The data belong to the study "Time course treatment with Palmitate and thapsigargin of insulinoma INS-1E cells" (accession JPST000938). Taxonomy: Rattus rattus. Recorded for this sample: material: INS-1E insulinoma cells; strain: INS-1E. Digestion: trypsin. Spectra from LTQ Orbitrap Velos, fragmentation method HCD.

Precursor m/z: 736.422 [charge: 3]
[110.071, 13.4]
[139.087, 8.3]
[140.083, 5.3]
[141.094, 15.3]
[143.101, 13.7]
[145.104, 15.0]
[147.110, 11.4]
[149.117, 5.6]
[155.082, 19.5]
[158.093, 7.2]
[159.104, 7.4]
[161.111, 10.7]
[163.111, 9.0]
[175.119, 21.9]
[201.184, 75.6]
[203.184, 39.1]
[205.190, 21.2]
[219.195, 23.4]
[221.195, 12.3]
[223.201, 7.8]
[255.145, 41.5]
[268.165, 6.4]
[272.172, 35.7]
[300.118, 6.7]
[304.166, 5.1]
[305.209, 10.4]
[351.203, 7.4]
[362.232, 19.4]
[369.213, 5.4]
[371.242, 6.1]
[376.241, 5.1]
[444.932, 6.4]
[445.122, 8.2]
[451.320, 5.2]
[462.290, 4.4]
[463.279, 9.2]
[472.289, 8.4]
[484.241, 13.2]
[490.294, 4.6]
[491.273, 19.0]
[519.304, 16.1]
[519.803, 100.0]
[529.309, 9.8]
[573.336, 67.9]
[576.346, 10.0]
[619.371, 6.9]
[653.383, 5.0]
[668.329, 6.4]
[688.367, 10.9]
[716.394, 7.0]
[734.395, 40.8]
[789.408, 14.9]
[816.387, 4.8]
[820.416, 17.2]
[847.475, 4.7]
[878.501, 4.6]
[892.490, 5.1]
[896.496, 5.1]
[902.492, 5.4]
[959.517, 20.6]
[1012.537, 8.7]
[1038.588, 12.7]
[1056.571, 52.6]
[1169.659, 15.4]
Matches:
#1 [iTRAQ8plex]-GEK[iTRAQ8plex]DIPGLTDTTVPR [very strong]
Matched intensity: 53% | Precursor neutral mass: 2206.244 Da
Annotation:
mz,ion
175.119,y1
272.172,y2
371.242,y3
472.289,y4
573.336,y5
688.367,y6
789.408,y7
902.492,y8
959.517,y9
1056.571,y10
1169.659,y11
362.232,b1
491.273,b2
462.290,b3(2+)
1038.588,b4
519.803,b4(2+)
576.346,b5(2+)
653.383,b7(2+)
158.093,y1-NH3
255.145,y2-NH3
463.279,a2
155.082,int(PG)
268.165,int(IPG)
369.213,int(PGLT)
484.241,int(PGLTD)
305.209,cleaved tag